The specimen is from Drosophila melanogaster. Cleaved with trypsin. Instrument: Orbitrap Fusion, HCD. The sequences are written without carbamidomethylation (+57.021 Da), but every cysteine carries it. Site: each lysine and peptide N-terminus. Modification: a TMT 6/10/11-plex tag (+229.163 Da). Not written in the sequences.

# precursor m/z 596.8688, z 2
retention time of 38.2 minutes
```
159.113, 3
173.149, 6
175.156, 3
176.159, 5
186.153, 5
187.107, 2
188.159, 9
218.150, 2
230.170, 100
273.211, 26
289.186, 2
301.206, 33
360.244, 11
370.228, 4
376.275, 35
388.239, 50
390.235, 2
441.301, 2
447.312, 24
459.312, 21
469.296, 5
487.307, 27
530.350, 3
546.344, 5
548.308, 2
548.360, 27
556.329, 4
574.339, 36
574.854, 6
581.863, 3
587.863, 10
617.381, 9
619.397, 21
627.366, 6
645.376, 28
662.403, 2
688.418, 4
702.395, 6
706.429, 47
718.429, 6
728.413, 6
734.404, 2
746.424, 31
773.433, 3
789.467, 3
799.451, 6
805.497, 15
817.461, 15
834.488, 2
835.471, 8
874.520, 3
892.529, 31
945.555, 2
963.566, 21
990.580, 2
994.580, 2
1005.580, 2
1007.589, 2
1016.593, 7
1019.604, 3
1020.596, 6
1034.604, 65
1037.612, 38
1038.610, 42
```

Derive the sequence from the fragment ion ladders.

The precursor ion (m/z 596.8688, charge 2+) has a neutral mass of 1191.723 Da.

From the C-terminus, the y series, with water plus one proton (19.018) as its origin:
y1 376.275: +357.257 = K(+229.16)
y2 447.312: +71.037 = A
y3 548.360: +101.048 = T
y4 619.397: +71.037 = A
y5 706.429: +87.032 = S
y6 805.497: +99.068 = V
y7 892.529: +87.032 = S
From the last y ion up to MH+: 300.20 = A with the terminal +229.16

b series read N-terminus first; origin at a proton (1.007):
b1 301.206: +300.199 = A with the terminal +229.16
b2 388.239: +87.033 = S
b3 487.307: +99.068 = V
b4 574.339: +87.032 = S
b5 645.376: +71.037 = A
b6 746.424: +101.048 = T
b7 817.461: +71.037 = A
From the end of the b ladder to the whole peptide (MH+, less water): 357.26 = K(+229.16)

For the matched peptide, ASVSATAK, the calculated mass is 1191.723 Da.

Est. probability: 99%
Interpreted peaks: internal-SV-CO = 159.113, internal-SV = 187.107, tag ion = 230.170, a1 = 273.211, b1 = 301.206, a2 = 360.244, b2-H2O = 370.228, y1 = 376.275, b2 = 388.239, y2 = 447.312, a3 = 459.312, b3-H2O = 469.296, b3 = 487.307, y3-H2O = 530.350, a4 = 546.344, y3 = 548.360, b4-H2O = 556.329, b4 = 574.339, p-H2O²⁺ = 587.863, a5 = 617.381, y4 = 619.397, b5-H2O = 627.366, b5 = 645.376, y5-H2O = 688.418, y5 = 706.429, a6 = 718.429, b6-H2O = 728.413, b6 = 746.424, a7 = 789.467, b7-H2O = 799.451, y6 = 805.497, b7 = 817.461, y7-H2O = 874.520, y7 = 892.529